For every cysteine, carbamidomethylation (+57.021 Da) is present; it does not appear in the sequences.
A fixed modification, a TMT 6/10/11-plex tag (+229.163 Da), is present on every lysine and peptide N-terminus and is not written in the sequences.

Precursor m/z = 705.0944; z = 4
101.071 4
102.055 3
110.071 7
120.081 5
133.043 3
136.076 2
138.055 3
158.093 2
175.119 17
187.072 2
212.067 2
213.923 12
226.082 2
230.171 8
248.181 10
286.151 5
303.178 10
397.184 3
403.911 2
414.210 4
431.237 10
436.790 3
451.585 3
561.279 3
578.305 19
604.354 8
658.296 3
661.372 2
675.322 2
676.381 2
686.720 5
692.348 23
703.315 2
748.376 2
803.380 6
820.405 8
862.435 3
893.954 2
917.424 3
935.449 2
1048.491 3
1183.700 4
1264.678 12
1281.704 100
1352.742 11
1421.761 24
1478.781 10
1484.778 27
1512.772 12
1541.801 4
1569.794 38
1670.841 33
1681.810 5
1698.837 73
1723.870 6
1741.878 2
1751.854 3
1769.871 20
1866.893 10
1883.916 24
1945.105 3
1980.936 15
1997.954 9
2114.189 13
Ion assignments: 175.12 -> y1 +R, 303.18 -> y2 +Q, 431.24 -> y3 +Q, 578.31 -> y4 +F, 692.35 -> y5 +N, 820.41 -> y6 +Q, 1048.49 -> y8 +NN, 436.79 -> b3^2+ +RKE, 1281.70 -> b6 +YMD, 1352.74 -> b7 +A, 451.59 -> b7^3+, 1512.77 -> b8 +C, 1569.79 -> b9 +G, 1698.84 -> b10 +E, 1769.87 -> b11 +A, 1883.92 -> b12 +N, 1997.95 -> b13 +N, 158.09 -> y1-NH3, 286.15 -> y2-NH3, 414.21 -> y3-NH3, 561.28 -> y4-NH3, 675.32 -> y5-NH3, 803.38 -> y6-NH3, 917.42 -> y7-NH3, 1264.68 -> b6-NH3, 748.38 -> b8-NH3^2+, 1681.81 -> b10-NH3, 1751.85 -> b11-H2O, 1866.89 -> b12-NH3, 1980.94 -> b13-NH3, 1484.78 -> a8, 1541.80 -> a9, 1670.84 -> a10, 1741.88 -> a11, 187.07 -> internal DA, 101.07 -> imm Q, 102.06 -> imm E, 120.08 -> imm F, 133.04 -> imm C(cam), 136.08 -> imm Y, 230.17 -> cleaved tag
Shortlist:
#1 RKEYMDACGEANNQNFQQR (0.99)
Chemical formula: C111[13C]8H187N35[15N]2O38S2
Theoretical neutral mass: 2816.3488 Da
Bond coverage: 14 of 18
Protein match: Zinc finger CCHC domain-containing protein 8 (ZCCHC8, Q6NZY4)
Residues: 255-273
Protein's organism: Homo sapiens
Neutral mass: 2816.348 Da
Stretches of unproven order: R1-E3, Y4-D6

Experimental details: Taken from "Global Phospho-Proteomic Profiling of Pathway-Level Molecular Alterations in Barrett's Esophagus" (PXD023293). This one is from Homo sapiens. The sample: material: esophageal biopsy; multiplexed: Barrett's esophagus, paired adjacent normal and non-Barrett's control biopsies. The proteins were cleaved with trypsin. Mass spectrometer: Q Exactive HF-X. Charge deconvolution was applied to those fragments whose charge was readable.